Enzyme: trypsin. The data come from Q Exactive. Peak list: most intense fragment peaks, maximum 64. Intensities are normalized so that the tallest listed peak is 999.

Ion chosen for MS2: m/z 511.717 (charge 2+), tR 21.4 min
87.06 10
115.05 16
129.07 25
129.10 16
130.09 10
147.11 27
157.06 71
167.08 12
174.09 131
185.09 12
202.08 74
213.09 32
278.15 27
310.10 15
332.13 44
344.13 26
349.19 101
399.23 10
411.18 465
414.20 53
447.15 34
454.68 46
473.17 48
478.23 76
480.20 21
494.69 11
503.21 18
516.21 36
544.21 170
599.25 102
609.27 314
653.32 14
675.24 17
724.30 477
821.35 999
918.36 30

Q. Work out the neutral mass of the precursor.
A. 1021.419 Da, from (m/z − 1.00728) × 2.

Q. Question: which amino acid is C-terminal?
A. Lysine, symbol K.

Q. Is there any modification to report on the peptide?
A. None.

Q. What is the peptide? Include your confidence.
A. NSPDMEAMK, 99%

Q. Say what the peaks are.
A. a1 (87.06), y1-H2O (129.10), y1-NH3 (130.09), y1 (147.11), int. SP-H2O (167.08), a2 (174.09), int. SP (185.09), b2 (202.08), int. PD (213.09), y2 (278.15), int. MEA (332.13), int. PDM (344.13), y3 (349.19), y7++ (411.18), int. DMEA (447.15), int. PDME (473.17), y4 (478.23), precursor-NH3++ (503.21), int. PDMEA (544.21), y5 (609.27), y6 (724.30), y7 (821.35)

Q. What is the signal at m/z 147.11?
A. Assignment for m/z 147.11: y1, i.e. the last residue (K), charge 1+.